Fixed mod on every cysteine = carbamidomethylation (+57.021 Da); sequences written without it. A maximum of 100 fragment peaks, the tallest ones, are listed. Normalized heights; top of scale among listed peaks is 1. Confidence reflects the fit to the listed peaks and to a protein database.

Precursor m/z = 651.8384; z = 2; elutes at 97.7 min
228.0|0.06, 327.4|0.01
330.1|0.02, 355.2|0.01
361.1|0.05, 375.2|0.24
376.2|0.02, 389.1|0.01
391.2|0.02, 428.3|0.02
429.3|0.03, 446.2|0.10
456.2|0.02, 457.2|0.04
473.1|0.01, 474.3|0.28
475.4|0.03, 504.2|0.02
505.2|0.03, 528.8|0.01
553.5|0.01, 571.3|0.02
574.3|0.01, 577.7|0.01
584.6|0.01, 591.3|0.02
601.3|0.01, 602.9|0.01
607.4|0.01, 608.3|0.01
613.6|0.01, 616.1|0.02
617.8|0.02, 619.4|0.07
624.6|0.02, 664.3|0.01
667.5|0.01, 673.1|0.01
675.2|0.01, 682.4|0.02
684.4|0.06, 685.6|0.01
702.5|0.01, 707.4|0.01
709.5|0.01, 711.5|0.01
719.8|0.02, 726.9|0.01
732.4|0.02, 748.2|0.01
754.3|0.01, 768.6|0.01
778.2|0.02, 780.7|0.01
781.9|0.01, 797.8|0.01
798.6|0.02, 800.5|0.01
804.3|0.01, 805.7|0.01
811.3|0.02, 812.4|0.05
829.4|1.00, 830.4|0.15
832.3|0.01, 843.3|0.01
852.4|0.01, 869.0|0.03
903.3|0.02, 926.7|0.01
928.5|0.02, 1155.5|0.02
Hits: {"INFVPLNQTQE": "99%"}
Mods: none | Elemental formula: C58H91N15O19 | Theoretical neutral mass: 1301.6616 Da | Error: +0.5 ppm | Cleavages seen: 5 of 10 | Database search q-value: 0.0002 | Protein match: Phenylalanine--tRNA ligase beta subunit (frs1, O42849) | Neutral mass: 1301.662 Da
Peak labels: 228.0 (b2) | 375.2 (b3) | 376.2 (b3 isotope) | 446.2 (a4) | 457.2 (b4-NH3) | 474.3 (b4) | 475.4 (b4 isotope) | 505.2 (y4) | 619.4 (y5) | 684.4 (b6) | 812.4 (y7-NH3) | 829.4 (y7) | 830.4 (y7 isotope) | 928.5 (y8)

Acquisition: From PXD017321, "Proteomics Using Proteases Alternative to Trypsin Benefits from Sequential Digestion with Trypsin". The sample under study is from Schizosaccharomyces pombe OY26. Sample conditions: strain: oy26; material: whole cell lysate; extract: in-gel digest with GluC. Protein cleavage by Glu-C. Peptides were fragmented with CID and the spectra were recorded on LTQ Orbitrap Elite. Fragment m/z values are accurate only to about 0.5.